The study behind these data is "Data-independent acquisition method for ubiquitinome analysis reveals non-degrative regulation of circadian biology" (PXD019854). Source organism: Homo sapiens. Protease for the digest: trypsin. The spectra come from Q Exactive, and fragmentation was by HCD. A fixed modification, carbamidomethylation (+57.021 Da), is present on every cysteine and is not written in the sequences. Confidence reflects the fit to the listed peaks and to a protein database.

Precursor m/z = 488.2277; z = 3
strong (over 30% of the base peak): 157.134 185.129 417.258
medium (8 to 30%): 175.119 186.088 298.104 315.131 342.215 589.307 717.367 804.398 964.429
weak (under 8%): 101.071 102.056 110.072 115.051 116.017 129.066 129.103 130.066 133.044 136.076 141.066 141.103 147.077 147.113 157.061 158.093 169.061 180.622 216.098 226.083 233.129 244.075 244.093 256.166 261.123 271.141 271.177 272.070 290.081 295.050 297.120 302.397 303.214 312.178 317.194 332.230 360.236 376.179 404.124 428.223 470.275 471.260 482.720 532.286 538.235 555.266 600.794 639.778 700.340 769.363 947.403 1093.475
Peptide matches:
1. ALANECSQGDK(gg)R	confident
Monoisotopic mass: 1461.6630 Da; Explained intensity: 75%; Bonds covered: 10 of 11; Protein: ATPase family AAA domain-containing protein 2 (ATAD2, Q6PL18); Protein positions: 479-490; Organism: Homo sapiens; Observed mass: 1461.661 Da
Labelled peaks: 101.07 is immonium Q; 102.06 is immonium E; 133.04 is immonium C(cam); 157.13 is a2; 158.09 is y1-17; 175.12 is y1; 185.13 is b2; 186.09 is int AN; 216.10 is int SQ; 226.08 is int NE-18; 244.09 is int NE; 256.17 is b3; 272.07 is int EC-18; 290.08 is int EC; 297.12 is int ANE-18; 315.13 is int ANE; 404.12 is int NEC; 417.26 is y2; 482.72 is y7^2; 532.29 is y3; 538.24 is y8-18^2; 589.31 is y4; 639.78 is y10^2; 700.34 is y5-17; 717.37 is y5; 804.40 is y6; 947.40 is y7-17; 964.43 is y7; 1093.48 is y8